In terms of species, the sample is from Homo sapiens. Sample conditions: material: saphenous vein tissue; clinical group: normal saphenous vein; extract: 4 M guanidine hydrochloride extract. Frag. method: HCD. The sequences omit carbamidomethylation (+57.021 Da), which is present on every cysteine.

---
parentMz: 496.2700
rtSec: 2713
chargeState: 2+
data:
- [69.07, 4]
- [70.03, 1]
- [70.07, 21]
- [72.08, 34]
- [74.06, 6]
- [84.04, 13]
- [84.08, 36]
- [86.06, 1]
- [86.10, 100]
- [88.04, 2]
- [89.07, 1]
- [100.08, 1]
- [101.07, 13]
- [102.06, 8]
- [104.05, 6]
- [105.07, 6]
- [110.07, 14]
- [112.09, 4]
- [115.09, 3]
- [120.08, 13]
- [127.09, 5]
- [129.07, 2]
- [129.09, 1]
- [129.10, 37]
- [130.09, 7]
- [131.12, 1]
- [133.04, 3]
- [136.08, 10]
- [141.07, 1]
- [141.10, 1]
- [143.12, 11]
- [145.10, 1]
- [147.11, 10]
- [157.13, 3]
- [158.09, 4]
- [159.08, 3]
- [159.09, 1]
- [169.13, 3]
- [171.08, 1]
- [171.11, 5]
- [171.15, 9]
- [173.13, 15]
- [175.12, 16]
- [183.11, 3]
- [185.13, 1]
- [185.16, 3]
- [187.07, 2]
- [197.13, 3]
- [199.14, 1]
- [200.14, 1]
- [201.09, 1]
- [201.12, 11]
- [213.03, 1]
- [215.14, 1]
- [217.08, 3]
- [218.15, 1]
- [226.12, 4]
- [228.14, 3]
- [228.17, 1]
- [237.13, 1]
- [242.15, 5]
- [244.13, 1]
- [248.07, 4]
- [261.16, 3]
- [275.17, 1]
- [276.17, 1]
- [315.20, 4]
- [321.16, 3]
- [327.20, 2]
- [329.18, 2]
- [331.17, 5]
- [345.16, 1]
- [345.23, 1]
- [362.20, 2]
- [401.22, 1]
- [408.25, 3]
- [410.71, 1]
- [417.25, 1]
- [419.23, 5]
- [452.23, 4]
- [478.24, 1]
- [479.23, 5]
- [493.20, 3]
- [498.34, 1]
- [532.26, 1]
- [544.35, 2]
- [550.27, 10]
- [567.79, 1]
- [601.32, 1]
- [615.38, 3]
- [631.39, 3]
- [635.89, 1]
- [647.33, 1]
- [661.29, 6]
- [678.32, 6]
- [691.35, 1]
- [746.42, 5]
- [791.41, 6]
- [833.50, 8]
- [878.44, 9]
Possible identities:
1. ISLQMGTNK	0.90
Modified residues: none | Elemental formula: C41H74N12O14S | Calculated mass: 990.5168 Da | Precursor mass error: +8.7 ppm | Backbone bonds with an ion: 8 of 8 | Neutral mass: 990.525 Da | Order not shown by the fragments: none
Peak assignments: {"147.11": "y1", "261.16": "y2", "362.20": "y3", "419.23": "y4", "550.27": "y5", "678.32": "y6", "791.41": "y7", "878.44": "y8", "201.12": "b2", "129.10": "y1-H2O", "130.09": "y1-NH3", "244.13": "y2-NH3", "401.22": "y4-H2O", "532.26": "y5-H2O", "661.29": "y6-NH3", "183.11": "b2-H2O", "173.13": "a2", "329.18": "internal-SLQ", "74.06": "imm(T)", "84.04": "imm(Q-NH3)", "84.08": "imm(K-NH3)", "86.10": "imm(L/I)", "101.07": "imm(Q)", "104.05": "imm(M)"}